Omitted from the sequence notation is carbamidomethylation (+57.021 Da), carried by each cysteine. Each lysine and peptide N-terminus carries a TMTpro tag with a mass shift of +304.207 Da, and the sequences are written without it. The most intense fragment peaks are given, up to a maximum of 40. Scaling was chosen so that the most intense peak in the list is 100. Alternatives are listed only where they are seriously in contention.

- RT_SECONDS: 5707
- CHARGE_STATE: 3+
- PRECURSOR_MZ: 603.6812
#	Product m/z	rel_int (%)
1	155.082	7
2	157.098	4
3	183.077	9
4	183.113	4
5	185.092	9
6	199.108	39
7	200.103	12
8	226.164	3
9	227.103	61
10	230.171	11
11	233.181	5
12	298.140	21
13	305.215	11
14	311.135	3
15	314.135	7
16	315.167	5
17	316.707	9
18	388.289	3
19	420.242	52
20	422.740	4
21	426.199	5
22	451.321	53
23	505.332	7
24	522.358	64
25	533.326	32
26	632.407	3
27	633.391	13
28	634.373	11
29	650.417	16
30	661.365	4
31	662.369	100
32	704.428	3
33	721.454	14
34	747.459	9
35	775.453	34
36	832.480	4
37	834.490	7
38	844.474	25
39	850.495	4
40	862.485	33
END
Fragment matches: [(451.321, "y1 +K"), (226.164, "y1++"), (522.358, "y2 +A"), (650.417, "y3 +Q"), (721.454, "y4 +A"), (850.495, "y5 +E"), (420.242, "b1 +D"), (533.326, "b2 +I"), (662.369, "b3 +E"), (775.453, "b4 +L"), (862.485, "b5 +S"), (632.407, "y3-H2O"), (633.391, "y3-NH3"), (704.428, "y4-NH3"), (832.480, "y5-H2O"), (844.474, "b5-H2O"), (505.332, "a2"), (634.373, "a3"), (747.459, "a4"), (834.490, "a5"), (157.098, "SP-CO internal"), (185.092, "SP internal"), (199.108, "PE-CO internal"), (200.103, "AQ internal"), (227.103, "PE internal"), (298.140, "PEA internal"), (314.135, "SPE internal"), (426.199, "PEAQ internal"), (305.215, "tag ion")]
Sequences that fit:
1) DIELSPEAQAK | 0.99
Modified residues: only the fixed ones
Formula: C67[13C]14H135N15[15N]4O26
Theoretical neutral mass: 1808.0177 Da
Mass error: +2.3 ppm
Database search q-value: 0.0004
Species: Rattus norvegicus
Observed mass: 1808.022 Da
Order not fixed by the main ion series: none

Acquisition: The biological material was derived from Rattus norvegicus. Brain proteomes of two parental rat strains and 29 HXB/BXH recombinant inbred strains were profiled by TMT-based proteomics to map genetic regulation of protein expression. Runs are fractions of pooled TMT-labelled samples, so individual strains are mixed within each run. The sample: material: whole brain. Protease used: trypsin. Acquisition details: instrument Orbitrap Fusion, fragmentation HCD.